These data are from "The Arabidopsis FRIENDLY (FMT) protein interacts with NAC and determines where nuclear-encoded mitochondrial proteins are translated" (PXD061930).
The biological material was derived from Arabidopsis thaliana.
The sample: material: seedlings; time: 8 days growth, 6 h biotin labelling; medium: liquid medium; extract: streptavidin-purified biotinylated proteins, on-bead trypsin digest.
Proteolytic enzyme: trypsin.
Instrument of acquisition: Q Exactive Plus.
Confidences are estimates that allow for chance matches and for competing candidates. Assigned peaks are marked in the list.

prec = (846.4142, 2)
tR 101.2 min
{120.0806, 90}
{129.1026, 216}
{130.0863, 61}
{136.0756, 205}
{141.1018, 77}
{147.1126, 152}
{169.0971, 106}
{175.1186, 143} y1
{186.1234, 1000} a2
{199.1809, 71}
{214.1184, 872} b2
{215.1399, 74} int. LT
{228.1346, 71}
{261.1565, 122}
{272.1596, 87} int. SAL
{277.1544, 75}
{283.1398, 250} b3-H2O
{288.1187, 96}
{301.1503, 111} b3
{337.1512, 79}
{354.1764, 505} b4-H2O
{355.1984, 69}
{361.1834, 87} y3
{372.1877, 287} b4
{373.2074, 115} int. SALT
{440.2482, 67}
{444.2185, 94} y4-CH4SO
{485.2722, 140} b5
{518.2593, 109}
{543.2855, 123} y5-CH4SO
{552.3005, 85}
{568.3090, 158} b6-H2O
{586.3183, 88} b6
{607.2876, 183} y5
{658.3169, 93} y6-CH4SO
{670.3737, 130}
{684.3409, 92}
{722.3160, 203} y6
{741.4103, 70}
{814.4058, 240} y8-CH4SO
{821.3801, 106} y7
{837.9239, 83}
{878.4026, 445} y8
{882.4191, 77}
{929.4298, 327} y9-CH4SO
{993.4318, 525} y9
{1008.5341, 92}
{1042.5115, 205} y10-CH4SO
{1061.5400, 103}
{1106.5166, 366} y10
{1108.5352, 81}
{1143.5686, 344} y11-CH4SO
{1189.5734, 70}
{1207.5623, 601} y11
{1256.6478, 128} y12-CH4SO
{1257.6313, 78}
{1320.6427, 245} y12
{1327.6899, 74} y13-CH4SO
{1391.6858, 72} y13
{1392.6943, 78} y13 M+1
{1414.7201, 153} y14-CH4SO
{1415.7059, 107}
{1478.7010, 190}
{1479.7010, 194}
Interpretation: NVSALTLDGVDVM[+15.9949]GER 99%
Mods: oxidation on M13
Formula: C69H118N20O27S
Precursor mass error: -3.4 ppm
Explained intensity: 73%
Measured neutral mass: 1690.814 Da
Residues whose order the peaks leave open: N1-V2, V12-M13, G14-E15